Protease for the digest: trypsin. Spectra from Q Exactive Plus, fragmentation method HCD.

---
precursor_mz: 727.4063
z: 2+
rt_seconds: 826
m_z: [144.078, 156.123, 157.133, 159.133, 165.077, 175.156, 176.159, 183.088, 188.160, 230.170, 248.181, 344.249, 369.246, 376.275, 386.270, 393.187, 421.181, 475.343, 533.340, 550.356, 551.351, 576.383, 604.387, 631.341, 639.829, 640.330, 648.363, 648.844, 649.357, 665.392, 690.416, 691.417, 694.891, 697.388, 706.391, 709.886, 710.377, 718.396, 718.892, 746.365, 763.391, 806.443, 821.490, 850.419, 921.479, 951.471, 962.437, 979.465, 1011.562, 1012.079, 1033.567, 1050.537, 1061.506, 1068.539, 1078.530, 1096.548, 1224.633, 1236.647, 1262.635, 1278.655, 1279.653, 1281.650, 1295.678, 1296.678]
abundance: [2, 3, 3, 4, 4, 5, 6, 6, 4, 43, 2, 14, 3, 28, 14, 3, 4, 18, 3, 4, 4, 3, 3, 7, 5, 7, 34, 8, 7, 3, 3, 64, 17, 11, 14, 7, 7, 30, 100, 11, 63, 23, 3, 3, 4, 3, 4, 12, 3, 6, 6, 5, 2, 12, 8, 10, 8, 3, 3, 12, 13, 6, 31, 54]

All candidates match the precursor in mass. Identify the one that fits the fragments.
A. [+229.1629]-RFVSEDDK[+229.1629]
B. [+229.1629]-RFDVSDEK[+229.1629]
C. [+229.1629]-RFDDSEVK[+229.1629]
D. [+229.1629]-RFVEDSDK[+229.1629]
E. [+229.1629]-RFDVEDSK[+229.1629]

Candidate C.

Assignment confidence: firm, 99%
Fragment matches:
  230.170 whole tag
  376.275 y1
  386.270 b1
  475.343 y2
  533.340 b2
  604.387 y3
  631.341 b3-NH3
  648.363 b3
  691.417 y4
  718.396 precursor-H2O²⁺
  718.892 precursor-NH3²⁺
  746.365 b4-NH3
  763.391 b4
  806.443 y5
  850.419 b5
  921.479 y6
  951.471 a6
  962.437 b6-NH3
  979.465 b6
  1050.537 y7-H2O
  1061.506 b7-NH3
  1068.539 y7
  1078.530 b7